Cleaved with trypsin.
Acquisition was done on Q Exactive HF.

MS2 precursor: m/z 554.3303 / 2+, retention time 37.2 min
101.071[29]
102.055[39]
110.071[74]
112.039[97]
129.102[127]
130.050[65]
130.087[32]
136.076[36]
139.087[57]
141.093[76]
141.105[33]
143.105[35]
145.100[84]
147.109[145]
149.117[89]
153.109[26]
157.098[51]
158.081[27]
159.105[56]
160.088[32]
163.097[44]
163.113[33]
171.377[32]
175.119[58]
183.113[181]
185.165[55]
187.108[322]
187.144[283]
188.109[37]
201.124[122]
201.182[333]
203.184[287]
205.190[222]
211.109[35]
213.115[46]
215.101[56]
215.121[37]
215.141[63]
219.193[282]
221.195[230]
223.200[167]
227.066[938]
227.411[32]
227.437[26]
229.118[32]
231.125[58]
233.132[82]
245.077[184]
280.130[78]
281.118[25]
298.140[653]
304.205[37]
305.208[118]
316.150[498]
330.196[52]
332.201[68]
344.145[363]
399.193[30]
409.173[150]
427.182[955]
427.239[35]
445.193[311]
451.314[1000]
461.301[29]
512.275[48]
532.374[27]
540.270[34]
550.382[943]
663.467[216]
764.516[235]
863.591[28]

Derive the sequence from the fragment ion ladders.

The precursor at m/z 554.3303 with charge 2+ has a neutral mass of 1106.646 Da.

y-ion series, C-terminus onward, starting at 19.018 (water plus a proton):
y1 451.314: +432.296 = K(+304.21)
y2 550.382: +99.068 = V
y3 663.467: +113.085 = L/I
y4 764.516: +101.049 = T
y5 863.591: +99.075 = V
Delta (MH+ - last y): 244.06 = a gap that fits D + E (order open)

b ladder as read from the N-terminus, with a proton (1.007) as the base:
b1 130.050: +129.043 = maybe E
b2 245.077: +115.027 = D
b3 344.145: +99.068 = V
b4 445.193: +101.048 = T
Subtract the last b ion from the whole peptide (MH+, less water): 644.45 = a gap, left open

These steps get as far as [gap 129.043]DVTLVK[+304.2054], leaving the gaps open. Read L as L or I.

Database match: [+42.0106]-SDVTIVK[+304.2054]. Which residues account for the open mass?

[+42.0106]-S accounts for the 129.043 gap (calc. 129.043).
Calculated mass 1106.649 Da; observed 1106.646 Da.

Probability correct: 99%
Fragment ions:
- 451.31: y1
- 427.18: b4-H2O
- 550.38: y2
- 227.07: b2-H2O
- 316.15: a3
- 344.15: b3
- 187.11: int DV-CO
- 445.19: b4
- 187.14: int TI-CO
- 764.52: y4
- 663.47: y3
- 245.08: b2
- 183.11: int VT-H2O
- 201.12: int VT
- 130.05: b1
- 215.14: int TI
- 215.10: int DV
- 102.06: a1
- 188.11: int DV-CO isotope
- 540.27: b5-H2O
- 863.59: y5
- 532.37: y2-H2O